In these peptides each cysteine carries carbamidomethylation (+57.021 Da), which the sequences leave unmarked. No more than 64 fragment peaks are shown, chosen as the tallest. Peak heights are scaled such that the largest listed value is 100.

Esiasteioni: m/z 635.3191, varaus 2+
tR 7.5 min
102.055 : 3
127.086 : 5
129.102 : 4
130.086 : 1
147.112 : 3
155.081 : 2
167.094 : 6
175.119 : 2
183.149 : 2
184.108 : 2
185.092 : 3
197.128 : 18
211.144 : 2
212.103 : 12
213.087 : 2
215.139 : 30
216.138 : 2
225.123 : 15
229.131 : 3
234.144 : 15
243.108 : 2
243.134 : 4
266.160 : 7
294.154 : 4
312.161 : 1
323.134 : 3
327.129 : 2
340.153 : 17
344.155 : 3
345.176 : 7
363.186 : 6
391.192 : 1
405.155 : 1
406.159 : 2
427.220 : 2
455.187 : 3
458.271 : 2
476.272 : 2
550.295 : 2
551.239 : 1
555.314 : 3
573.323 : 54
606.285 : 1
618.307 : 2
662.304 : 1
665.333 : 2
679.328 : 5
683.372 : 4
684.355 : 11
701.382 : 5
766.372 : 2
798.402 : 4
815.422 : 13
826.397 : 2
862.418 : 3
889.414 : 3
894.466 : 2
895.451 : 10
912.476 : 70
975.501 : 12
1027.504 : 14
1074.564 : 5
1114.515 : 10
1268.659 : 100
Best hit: ELDPNQPLESK
Confidence: 99%
PTMs: none | Calculated mass: 1268.6248 Da | Precursor mass error: -0.9 ppm | Bonds covered: 9 of 10 | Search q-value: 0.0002 | Residues whose order the peaks leave open: E1-L2
Explained peaks:
102.055: a1
129.102: y1-H2O
130.086: y1-NH3
147.112: y1
183.149: internal PL-CO
184.108: internal PN-CO
185.092: internal DP-CO
211.144: internal PL
212.103: internal PN
213.087: internal DP
215.139: a2
225.123: b2-H2O
234.144: y2
243.108: internal NQ
243.134: b2
327.129: internal DPN
340.153: b3-H2O
345.176: y3-H2O
363.186: y3
427.220: internal PLES
455.187: internal DPNQ
476.272: y4
550.295: internal PNQPL
555.314: y5-H2O
573.323: y5
683.372: y6-H2O
684.355: y6-NH3
701.382: y6
798.402: y7-NH3
815.422: y7
894.466: y8-H2O
895.451: y8-NH3
912.476: y8
1027.504: y9

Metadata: enzyme=trypsin. MS instrument: Orbitrap Fusion Lumos.